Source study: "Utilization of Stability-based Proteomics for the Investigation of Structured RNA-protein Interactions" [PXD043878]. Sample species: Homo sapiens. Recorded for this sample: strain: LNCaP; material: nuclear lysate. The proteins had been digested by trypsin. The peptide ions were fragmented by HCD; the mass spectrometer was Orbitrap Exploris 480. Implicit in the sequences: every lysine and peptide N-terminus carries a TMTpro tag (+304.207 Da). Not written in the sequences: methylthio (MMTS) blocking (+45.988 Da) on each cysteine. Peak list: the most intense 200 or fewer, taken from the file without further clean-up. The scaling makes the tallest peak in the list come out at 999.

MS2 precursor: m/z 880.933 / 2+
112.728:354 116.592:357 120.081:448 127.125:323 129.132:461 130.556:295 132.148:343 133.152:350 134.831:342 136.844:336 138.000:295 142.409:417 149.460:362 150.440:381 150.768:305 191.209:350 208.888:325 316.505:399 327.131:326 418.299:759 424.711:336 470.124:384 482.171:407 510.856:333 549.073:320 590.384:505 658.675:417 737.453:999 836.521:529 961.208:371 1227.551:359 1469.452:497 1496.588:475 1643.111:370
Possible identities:
#1 ITAFVPNDGCLNF - more likely than not
Measured neutral mass: 1759.851 Da
Peak labels: 120.081 = Imm-F, 127.125 = tag reporter, 129.132 = tag reporter, 132.148 = tag reporter, 133.152 = tag reporter, 327.131 = int. PND, 418.299 = b_1, 590.384 = b_3, 737.453 = b_4, 836.521 = b_5